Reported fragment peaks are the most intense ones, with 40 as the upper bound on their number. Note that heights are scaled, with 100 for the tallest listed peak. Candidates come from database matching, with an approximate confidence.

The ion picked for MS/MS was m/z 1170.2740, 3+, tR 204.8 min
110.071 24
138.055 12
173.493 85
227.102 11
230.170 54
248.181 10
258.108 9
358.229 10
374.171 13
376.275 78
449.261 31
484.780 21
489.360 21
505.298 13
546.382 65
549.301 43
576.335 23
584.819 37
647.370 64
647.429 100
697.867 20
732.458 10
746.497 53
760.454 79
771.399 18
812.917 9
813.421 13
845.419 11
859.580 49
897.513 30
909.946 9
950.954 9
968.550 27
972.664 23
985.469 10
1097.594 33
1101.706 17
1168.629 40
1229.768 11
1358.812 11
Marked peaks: y1 +K[+229.1629] 376.28 | y2 +I 489.36 | y3 +G 546.38 | y4 +T 647.43 | y5 +V 746.50 | y6 +L 859.58 | y7 +I 972.66 | y8 +E 1101.71 | y9 +Q 1229.77 | y10 +E 1358.81 | b1 +[+229.1629]-Q 358.23 | b2 +F 505.30 | b3 +A 576.34 | b4 +A 647.37 | b5 +I 760.45 | b6 +H 897.51 | b6^2+ 449.26 | b7 +A 968.55 | b7^2+ 484.78 | b8 +E 1097.59 | b8^2+ 549.30 | b9 +A 1168.63 | b9^2+ 584.82 | b11^2+ +PE 697.87 | b12^2+ +F 771.40 | a5 732.46 | internal PE 227.10 | internal EQ 258.11 | internal PEF 374.17 | Imm-H 110.07 | whole tag 230.17
Likeliest peptide: [+229.1629]-QFAAIHAEAPEFM[+15.9949]EM[+15.9949]SVEQEILVTGIK[+229.1629] (almost certain, 99%)
Backbone bonds with an ion: 21 of 26

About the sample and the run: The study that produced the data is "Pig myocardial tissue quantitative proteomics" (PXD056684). Material from Sus scrofa domesticus was analysed. Conditions of this sample: strain: Large White; material: myocardial tissue. The protein sample was treated with trypsin for digestion. The mass spectrometer used was Orbitrap Fusion, with HCD as the fragmentation method.